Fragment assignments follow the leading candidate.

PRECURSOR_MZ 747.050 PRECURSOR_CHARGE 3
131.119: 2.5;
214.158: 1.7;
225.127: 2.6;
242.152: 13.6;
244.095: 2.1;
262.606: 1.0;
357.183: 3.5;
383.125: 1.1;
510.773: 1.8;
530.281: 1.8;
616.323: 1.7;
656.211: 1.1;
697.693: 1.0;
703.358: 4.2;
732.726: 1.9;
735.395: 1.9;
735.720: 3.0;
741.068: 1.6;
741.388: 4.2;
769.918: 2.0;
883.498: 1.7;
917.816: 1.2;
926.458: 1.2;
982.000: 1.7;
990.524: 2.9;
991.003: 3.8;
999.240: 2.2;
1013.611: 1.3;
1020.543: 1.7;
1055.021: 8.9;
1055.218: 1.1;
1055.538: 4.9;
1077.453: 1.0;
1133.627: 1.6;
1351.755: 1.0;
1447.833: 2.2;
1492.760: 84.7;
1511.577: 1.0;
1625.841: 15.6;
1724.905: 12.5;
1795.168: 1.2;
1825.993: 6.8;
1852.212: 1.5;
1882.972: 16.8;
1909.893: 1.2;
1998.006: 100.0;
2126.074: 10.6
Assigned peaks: a2+ (214.158); b2-NH3+ (225.127); b2+ (242.152); internal QN[+0.9840] (244.095); b3+ (357.183); y9++ (510.773); precursor-NH3+++ (741.388); y13++ (769.918); y18-NH3++ (991.003); y9+ (1020.543); y19-NH3++ (1055.021); y10+ (1133.627); y14+ (1625.841); y15+ (1724.905); y17+ (1882.972); y18+ (1998.006); y19+ (2126.074)
Proposed sequence: IQN[+0.9840]GTVSEYLIHHNAETLAK (0.90)
Molecular formula: C98H155N27O33 | Monoisotopic mass: 2238.1281 Da | Matched intensity: 59% | Backbone bonds with an ion: 8 of 19 | Measured neutral mass: 2238.128 Da | Residues whose order the peaks leave open: G4-T5, E8-L10, H12-K20

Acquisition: Origin (species): Diplonema papillatum. Experimental condition: strain: ATCC 50162; material: cells; medium: ocean salt medium with 1% horse serum and 0.04% yeast extract; time: late exponential phase. The peptides result from digestion with trypsin. The instrument was LTQ Orbitrap Elite. Fragment peaks have been charge-reduced to 1+ wherever their charge could be determined.